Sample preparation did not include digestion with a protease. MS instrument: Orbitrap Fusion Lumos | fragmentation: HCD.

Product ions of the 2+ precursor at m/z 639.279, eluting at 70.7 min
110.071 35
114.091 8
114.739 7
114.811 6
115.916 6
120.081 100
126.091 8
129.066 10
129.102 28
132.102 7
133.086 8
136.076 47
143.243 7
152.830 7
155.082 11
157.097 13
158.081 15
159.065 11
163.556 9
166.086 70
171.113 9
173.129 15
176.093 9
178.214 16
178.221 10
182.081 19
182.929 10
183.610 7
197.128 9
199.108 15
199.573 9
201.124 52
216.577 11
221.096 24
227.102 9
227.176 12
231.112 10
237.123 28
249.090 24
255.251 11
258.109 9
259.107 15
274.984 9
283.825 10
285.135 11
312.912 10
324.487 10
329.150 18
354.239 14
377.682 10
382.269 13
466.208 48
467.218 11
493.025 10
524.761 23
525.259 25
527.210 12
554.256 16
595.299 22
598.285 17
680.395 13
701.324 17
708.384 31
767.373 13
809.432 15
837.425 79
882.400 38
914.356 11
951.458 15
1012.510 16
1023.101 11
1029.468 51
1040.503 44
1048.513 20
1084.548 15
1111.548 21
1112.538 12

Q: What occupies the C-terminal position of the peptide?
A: The residue is tyrosine (Y).

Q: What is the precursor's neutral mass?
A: That works out to 1276.543 Da: (m/z − 1.00728) × 2.

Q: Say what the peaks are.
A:
182.08,y1
329.15,y2
466.21,y3
767.37,y6
882.40,y7
1029.47,y8
249.09,b2
221.10,a2
110.07,imm(H)
120.08,imm(F)
136.08,imm(Y)

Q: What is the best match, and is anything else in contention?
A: M[+15.9949]TFDSTIHFY, high

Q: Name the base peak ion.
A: m/z 120.081 is identified as imm(F), representing the immonium ion of phenylalanine.

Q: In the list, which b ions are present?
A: b2.

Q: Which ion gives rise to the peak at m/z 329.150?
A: At m/z 329.150 the ion is y2, which denotes the last 2 residues (FY), charge 1+.

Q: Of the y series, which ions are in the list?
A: y1, y2, y3, y6, y7 and y8.